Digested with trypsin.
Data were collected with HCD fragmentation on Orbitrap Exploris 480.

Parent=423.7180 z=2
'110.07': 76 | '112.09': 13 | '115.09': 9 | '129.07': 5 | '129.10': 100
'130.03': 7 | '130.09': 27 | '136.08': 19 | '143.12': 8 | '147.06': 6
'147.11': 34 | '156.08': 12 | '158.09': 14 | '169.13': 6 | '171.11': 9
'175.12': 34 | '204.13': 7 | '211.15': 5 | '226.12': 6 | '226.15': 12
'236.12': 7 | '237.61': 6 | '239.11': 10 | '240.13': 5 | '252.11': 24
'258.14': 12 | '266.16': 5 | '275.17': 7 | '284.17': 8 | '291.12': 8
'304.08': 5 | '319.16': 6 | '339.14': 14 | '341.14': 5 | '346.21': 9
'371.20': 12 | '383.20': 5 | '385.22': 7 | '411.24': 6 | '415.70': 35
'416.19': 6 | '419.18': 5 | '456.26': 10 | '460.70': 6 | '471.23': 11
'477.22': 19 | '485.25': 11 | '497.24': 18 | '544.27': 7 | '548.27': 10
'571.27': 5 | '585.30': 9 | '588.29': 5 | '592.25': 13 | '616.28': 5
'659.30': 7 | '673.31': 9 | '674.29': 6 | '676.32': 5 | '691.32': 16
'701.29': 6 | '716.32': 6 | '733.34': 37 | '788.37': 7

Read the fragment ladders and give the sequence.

The precursor sits at m/z 423.7180 with charge 2+, so the neutral mass is 845.421 Da.

For the y series, read from the C-terminus and start from water plus a proton (19.018):
y1 147.11: +128.09 = K
y2 275.17: +128.06 = Q
y3 346.21: +71.04 = A
y5 548.27: +202.06 = possibly A + M, or C + V, or D + S
y6 676.32: +128.05 = Q
y7 733.34: +57.02 = G
Remaining mass between the last y ion and MH+: 113.09 = L/I

From these steps alone: LGQ[202.06]AQK. Leu and Ile weigh the same, so both are written L.

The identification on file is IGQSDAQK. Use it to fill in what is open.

Gap 202.06 -> SD (202.059)
Peptide mass: 845.424 Da (calculated).

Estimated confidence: 0.99
Peak annotations: y(1)-H2O (129.10) | y(1)-NH3 (130.09) | a(2) (143.12) | y(1) (147.11) | b(2) (171.11) | y(2)-NH3 (258.14) | y(2) (275.17) | y(3) (346.21) | y(5) (548.27) | y(6)-NH3 (659.30) | y(6) (676.32) | y(7)-NH3 (716.32) | y(7) (733.34)
Likely co-fragmented peptide: RPENPKPQDGK [z=3] - y(2) (204.13) | y(3) (319.16) | b(3) (383.20) | b(4) (497.24) | y(5) (544.27)